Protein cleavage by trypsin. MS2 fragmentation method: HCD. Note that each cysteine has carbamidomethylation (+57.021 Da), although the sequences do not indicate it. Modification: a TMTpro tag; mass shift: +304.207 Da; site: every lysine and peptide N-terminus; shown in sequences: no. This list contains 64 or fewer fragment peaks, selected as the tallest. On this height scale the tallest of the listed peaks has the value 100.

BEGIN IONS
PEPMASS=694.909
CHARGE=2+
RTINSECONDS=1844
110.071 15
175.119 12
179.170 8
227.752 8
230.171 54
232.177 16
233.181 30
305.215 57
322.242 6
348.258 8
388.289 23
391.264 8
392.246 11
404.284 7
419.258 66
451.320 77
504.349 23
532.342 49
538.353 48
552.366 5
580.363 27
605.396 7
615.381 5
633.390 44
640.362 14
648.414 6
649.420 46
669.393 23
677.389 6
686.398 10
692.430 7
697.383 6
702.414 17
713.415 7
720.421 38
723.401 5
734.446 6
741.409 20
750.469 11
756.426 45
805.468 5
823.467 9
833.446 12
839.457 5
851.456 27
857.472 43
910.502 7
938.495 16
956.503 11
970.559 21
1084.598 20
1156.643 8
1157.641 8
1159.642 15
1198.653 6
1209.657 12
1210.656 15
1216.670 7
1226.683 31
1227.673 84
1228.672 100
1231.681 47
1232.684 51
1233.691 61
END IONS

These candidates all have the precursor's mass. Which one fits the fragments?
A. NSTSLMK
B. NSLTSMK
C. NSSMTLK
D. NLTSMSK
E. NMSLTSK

Select D (NLTSMSK). Ion matches (b and y): 4 for A, 6 for B, 4 for C, 12 for D and 6 for E.

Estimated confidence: confident, 99%
Peak annotations:
y1: 451.32
b1: 419.26
whole tag: 305.22
b2: 532.34
y2: 538.35
y4: 756.43
b3: 633.39
y5: 857.47
b4: 720.42
b5: 851.46
y3: 669.39
a2: 504.35
y6: 970.56
b4-H2O: 702.41
b6: 938.50
b5-H2O: 833.45
precursor-NH3²⁺: 686.40
a5: 823.47
a1: 391.26
a3: 605.40
a4: 692.43
a6: 910.50
b3-H2O: 615.38
y5-H2O: 839.46